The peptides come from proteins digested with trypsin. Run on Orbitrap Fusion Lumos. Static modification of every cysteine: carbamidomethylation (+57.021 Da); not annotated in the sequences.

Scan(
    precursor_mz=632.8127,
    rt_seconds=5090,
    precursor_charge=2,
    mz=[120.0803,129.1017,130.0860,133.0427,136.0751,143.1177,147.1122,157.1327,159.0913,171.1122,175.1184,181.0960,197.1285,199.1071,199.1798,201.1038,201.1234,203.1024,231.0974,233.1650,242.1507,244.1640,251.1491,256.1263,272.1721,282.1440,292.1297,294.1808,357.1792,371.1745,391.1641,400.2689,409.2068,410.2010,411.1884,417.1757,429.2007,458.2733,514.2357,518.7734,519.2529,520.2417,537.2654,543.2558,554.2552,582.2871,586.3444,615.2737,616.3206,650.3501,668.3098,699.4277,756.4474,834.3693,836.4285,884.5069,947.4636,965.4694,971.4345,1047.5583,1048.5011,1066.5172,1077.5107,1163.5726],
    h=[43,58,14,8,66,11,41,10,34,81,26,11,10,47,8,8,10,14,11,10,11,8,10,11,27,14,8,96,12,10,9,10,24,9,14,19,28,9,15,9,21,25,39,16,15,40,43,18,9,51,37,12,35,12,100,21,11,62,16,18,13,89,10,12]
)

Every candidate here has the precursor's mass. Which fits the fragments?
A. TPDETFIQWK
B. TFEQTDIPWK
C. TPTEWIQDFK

Best fit: C
How many b and y ions does each candidate match? 5 for A, 3 for B and 14 for C.

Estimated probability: 99%
Matched peaks: 147.1122 = y1; 294.1808 = y2; 409.2068 = y3; 537.2654 = y4; 650.3501 = y5; 836.4285 = y6; 965.4694 = y7; 1066.5172 = y8; 1163.5726 = y9; 582.2871 = y9^2; 199.1071 = b2; 429.2007 = b4; 615.2737 = b5; 971.4345 = b8; 129.1017 = y1-H2O; 130.0860 = y1-NH3; 519.2529 = y4-H2O; 520.2417 = y4-NH3; 410.2010 = y6-NH3^2; 947.4636 = y7-H2O; 1048.5011 = y8-H2O; 181.0960 = b2-H2O; 282.1440 = b3-H2O; 411.1884 = b4-H2O; 171.1122 = a2; 203.1024 = int(TE-CO); 231.0974 = int(TE); 242.1507 = int(IQ); 417.1757 = int(TEW); 543.2558 = int(WIQD); 120.0803 = imm F; 159.0913 = imm W